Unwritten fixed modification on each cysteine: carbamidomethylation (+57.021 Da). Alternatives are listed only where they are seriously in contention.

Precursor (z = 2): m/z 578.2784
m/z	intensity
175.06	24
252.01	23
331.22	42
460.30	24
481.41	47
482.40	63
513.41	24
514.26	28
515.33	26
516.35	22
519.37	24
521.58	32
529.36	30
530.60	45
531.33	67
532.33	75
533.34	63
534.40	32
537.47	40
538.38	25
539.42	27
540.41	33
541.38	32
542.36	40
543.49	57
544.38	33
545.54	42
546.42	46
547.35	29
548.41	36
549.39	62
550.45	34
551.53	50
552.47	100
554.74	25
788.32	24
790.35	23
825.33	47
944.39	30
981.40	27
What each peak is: 175.06: y1 | 252.01: b3 | 331.22: y2 | 460.30: y3 | 481.41: y8^2 | 788.32: y6-NH3 | 825.33: b8 | 944.39: y8-NH3 | 981.40: b9
Best hit: GHGVSEEERR (confident, 99%)
Mods: none | Molecular formula: C45H74N18O18 | Error: -0.5 ppm | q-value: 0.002 | Protein's organism: Trypanosoma cruzi | Residues whose order the peaks leave open: G1-H2, V4-E7

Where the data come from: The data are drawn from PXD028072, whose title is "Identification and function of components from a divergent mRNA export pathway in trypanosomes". The sample was prepared from Trypanosoma cruzi Dm28c. Recorded for this sample: strain: Dm28c; treatment: pull-down bait TcSub2. Proteolytic enzyme: trypsin. The mass spectrometer was LTQ Orbitrap XL ETD. MS2 resolution: low (0.5 m/z tolerance).